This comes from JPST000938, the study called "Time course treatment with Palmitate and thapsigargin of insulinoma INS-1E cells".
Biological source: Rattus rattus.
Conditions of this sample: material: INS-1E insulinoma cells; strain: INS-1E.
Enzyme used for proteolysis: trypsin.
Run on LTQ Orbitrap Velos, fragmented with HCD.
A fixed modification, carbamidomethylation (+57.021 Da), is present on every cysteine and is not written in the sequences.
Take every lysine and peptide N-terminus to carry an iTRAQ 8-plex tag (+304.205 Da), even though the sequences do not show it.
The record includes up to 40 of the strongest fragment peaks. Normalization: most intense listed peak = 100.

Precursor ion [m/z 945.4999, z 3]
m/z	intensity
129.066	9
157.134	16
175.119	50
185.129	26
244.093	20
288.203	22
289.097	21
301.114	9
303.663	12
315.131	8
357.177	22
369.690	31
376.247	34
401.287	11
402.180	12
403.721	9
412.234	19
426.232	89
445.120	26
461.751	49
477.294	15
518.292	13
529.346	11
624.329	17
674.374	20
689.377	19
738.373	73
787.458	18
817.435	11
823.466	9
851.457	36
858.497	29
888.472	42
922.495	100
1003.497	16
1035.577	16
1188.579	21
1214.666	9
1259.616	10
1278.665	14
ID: ATM[+15.9949]NLALAGDILAAGQDAQCQLLR
Confidence in the match: very strong
Elemental formula: C112[13C]7H204N35[15N]O39S2 | Precursor mass error: +1.6 ppm | Bond coverage: 18 of 23 | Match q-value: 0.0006 | Precursor neutral mass: 2833.478 Da
Matched peaks: int. AG 129.066 | int. LA-CO 157.134 | y1 175.119 | int. LA 185.129 | int. QD 244.093 | y2 288.203 | int. QC 289.097 | int. GQD 301.114 | int. QDA 315.131 | int. LAGD 357.177 | b1 376.247 | y3 401.287 | int. CQL 402.180 | b2 477.294 | y4 529.346 | b3 624.329 | b4-CH4SO 674.374 | y5 689.377 | b4 738.373 | b5-CH4SO 787.458 | y6 817.435 | a5 823.466 | b5 851.457 | b6-CH4SO 858.497 | y7 888.472 | b6 922.495 | y8 1003.497 | b7 1035.577 | y10 1188.579 | b10-CH4SO 1214.666 | y11 1259.616 | b10 1278.665